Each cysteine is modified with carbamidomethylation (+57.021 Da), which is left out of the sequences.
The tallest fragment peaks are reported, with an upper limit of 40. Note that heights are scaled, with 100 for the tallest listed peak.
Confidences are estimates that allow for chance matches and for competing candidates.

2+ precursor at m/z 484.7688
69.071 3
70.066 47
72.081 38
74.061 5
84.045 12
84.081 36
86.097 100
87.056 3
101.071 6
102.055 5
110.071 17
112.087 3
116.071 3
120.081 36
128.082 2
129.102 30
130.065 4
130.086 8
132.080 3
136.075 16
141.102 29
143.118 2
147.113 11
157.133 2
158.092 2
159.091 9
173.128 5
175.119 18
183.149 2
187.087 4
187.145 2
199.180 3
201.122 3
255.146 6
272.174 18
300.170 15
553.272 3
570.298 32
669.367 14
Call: IWVPSNPR
ID confidence: 0.95
Not ruled out: nothing close
Chemical formula: C45H69N13O11; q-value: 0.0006; Observed mass: 967.523 Da; Order not shown by the fragments: I1-W2, P4-N6
Ion assignments: 175.119 y1 +R | 272.174 y2 +P | 570.298 y5 +PSN | 669.367 y6 +V | 300.170 b2 +IW | 158.092 y1-NH3 | 255.146 y2-NH3 | 553.272 y5-NH3 | 70.066 imm. P | 72.081 imm. V | 86.097 imm. L/I | 87.056 imm. N | 112.087 imm. R-NH3 | 159.091 imm. W

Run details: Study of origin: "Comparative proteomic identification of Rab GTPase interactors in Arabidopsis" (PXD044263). Sample: Arabidopsis thaliana. The sample: strain: Col-0; material: roots; treatment: naphthyl acetic acid; dose: 5 µM; time: 3 days after treatment (17 days growth); medium: 0.3x Murashige and Skoog, 1% sucrose, liquid; extract: anti-GFP co-immunoprecipitation of crosslinked microsomes. The peptides result from digestion with trypsin. Recorded on Q Exactive.